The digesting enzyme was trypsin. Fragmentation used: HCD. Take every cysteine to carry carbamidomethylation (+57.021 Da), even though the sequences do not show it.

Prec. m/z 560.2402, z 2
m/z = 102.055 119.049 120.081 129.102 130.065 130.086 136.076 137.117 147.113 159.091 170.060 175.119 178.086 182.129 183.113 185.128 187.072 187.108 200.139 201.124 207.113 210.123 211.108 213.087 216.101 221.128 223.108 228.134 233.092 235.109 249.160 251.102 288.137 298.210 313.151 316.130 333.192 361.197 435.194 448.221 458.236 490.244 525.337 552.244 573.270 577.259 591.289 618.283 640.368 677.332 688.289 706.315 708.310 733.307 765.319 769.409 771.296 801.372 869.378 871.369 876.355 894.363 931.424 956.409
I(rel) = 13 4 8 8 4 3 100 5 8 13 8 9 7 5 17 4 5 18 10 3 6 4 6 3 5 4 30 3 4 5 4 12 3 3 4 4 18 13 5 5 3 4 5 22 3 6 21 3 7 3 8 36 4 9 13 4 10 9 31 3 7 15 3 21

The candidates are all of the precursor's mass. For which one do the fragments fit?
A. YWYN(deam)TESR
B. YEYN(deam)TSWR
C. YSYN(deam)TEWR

Option C.

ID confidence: 99%
Ions assigned: 102.055 immonium E | 136.076 immonium Y | 159.091 immonium W | 175.119 y1 | 223.108 a2 | 233.092 b2-H2O | 251.102 b2 | 316.130 int EW | 361.197 y2 | 435.194 y6^2 | 490.244 y3 | 591.289 y4 | 706.315 y5 | 869.378 y6 | 956.409 y7